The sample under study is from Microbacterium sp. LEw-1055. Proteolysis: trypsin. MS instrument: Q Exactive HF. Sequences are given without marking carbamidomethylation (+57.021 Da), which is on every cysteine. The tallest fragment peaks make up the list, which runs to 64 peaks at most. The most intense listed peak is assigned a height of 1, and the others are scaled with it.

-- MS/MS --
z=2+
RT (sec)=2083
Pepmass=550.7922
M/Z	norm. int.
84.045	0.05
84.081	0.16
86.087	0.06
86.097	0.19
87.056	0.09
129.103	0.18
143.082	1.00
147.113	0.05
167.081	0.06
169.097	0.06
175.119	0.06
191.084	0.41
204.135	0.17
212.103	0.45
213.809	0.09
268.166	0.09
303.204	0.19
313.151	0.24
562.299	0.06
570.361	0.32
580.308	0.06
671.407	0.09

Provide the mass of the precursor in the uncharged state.
From (m/z − 1.00728) × 2 we get 1099.570 Da.

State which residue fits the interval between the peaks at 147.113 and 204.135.
The gap amounts to 57.022; the matching residue is glycine (G) at residue mass 57.021.

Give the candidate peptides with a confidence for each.
SMPNTPAVVGK (99%)

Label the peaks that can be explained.
immonium K-NH3 84.081, immonium N 87.056, y1-H2O+ 129.103, y1+ 147.113, a2+ 191.084, y2+ 204.135, internal PAV 268.166, y3+ 303.204, internal PNT 313.151, y6+ 570.361, internal PNTPAV 580.308, y7+ 671.407